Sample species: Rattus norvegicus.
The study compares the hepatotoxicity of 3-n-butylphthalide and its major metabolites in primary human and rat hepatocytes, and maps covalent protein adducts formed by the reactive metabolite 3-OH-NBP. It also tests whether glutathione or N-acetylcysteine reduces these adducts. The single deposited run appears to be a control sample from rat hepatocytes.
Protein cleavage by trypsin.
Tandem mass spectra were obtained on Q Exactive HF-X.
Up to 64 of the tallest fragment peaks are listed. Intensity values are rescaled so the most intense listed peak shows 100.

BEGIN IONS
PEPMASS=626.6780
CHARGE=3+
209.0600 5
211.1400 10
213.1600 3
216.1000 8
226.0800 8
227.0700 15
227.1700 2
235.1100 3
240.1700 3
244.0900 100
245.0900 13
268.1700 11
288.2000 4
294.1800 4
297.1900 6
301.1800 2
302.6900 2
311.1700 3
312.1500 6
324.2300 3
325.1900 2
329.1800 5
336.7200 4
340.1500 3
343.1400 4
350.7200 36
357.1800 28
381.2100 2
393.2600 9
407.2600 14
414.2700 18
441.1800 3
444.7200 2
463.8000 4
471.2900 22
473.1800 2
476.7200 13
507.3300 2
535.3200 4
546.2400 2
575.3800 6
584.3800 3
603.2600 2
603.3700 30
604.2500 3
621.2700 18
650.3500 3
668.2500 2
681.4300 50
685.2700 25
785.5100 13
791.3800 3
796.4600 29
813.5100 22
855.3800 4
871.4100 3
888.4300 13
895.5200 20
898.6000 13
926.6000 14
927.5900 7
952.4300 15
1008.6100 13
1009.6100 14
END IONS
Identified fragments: 441.1800 = y4, 685.2700 = y6 +PM(+15.99), 343.1400 = y6^2+, 855.3800 = y8 +GL, 952.4300 = y9 +P, 476.7200 = y9^2+, 603.3700 = b5, 350.7200 = b6^2+ +P, 813.5100 = b7 +I, 407.2600 = b7^2+, 926.6000 = b8 +L, 463.8000 = b8^2+, 621.2700 = y6-CH4SO, 668.2500 = y6-NH3, 791.3800 = y8-CH4SO, 888.4300 = y9-CH4SO, 444.7200 = y9-CH4SO^2+, 575.3800 = a5, 785.5100 = a7, 898.6000 = a8, 294.1800 = internal PVP, 324.2300 = internal PIL, 473.1800 = internal PM(+15.99)NN
Plausible peptides:
* HRIPVPILPGLPM(+15.99)NNHG (moderate)
* HRIPVPILPGLP(+15.99)MNNHG (very low)
Source protein: Electron transfer flavoprotein-ubiquinone oxidoreductase, mitochondrial (Etfdh, Q6UPE1) | Neutral mass: 1877.012 Da